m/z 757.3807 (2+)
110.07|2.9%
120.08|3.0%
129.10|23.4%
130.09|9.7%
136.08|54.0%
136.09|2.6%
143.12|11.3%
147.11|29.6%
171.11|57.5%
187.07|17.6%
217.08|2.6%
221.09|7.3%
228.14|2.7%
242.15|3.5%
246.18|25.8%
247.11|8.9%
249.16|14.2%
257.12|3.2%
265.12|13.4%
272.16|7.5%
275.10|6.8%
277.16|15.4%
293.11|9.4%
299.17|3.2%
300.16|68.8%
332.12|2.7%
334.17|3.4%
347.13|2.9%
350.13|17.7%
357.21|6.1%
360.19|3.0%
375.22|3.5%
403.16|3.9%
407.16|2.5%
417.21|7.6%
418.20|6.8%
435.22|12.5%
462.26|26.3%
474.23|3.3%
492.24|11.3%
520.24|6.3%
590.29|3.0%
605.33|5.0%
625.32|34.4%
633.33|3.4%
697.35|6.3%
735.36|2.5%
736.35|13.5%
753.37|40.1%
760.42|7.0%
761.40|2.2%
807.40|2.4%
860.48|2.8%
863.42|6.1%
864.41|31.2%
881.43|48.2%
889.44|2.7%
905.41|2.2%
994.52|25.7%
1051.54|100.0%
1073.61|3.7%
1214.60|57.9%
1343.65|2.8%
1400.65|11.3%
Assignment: LGEYGLQQYSEVK
Conf.: almost certain, 99%
Modifications: none
Molecular formula: C68H104N16O23
Mass error: +0.5 ppm
Explained intensity: 86%
Protein's organism: Nematostella vectensis
Precursor neutral mass: 1512.747 Da
Cleavage: one end was not made by the enzyme
Ions assigned:
129.10,y1-H2O
130.09,y1-NH3
136.08,imm. Y
143.12,a2
147.11,y1
171.11,b2
187.07,int. GE
217.08,int. SE
221.09,int. YG
242.15,int. LQ
246.18,y2
257.12,int. QQ
265.12,int. EY-CO
272.16,a3
275.10,int. EY-H2O
293.11,int. EY
299.17,int. GLQ
300.16,b3
332.12,int. GEY-H2O
334.17,int. YGL
350.13,int. GEY
357.21,y3-H2O
375.22,y3
407.16,int. GEYG
462.26,y4
492.24,a5
520.24,b5
605.33,a6
625.32,y5
633.33,b6
736.35,y6-NH3
753.37,y6
863.42,y7-H2O
864.41,y7-NH3
881.43,y7
889.44,b8
994.52,y8
1051.54,y9
1214.60,y10
1343.65,y11

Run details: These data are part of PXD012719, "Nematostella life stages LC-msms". The origin of the sample is Nematostella vectensis. Proteins were proteolysed with trypsin. Which instrument? Q Exactive. Processing: isotope clusters collapsed and converted to charge 1; other peaks left as measured.